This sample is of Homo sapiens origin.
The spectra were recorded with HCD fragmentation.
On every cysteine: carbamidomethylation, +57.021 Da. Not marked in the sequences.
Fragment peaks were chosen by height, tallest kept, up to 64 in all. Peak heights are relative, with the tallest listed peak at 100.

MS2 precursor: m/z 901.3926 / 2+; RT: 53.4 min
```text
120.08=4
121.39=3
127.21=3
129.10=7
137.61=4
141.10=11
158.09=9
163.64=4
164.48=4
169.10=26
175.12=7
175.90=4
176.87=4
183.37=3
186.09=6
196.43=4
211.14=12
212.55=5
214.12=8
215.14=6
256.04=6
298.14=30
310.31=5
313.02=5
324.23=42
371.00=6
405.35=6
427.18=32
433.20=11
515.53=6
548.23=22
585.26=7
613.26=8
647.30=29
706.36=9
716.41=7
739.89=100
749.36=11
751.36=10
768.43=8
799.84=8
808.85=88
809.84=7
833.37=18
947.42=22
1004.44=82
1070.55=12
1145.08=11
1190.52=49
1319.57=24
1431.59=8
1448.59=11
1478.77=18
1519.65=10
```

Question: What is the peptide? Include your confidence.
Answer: NAPAEEWGNWVDEER
Certainty: confident

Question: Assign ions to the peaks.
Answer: internal-AP-CO = 141.10, a2 = 158.09, internal-AP = 169.10, y1 = 175.12, b2 = 186.09, internal-PAE = 298.14, internal-PAEE = 427.18, y3 = 433.20, y4 = 548.23, y5 = 647.30, y13-H2O++ = 799.84, y13++ = 808.85, y6 = 833.37, y7 = 947.42, y8 = 1004.44, y9 = 1190.52, y10 = 1319.57, y11-NH3 = 1431.59, y11 = 1448.59, y12 = 1519.65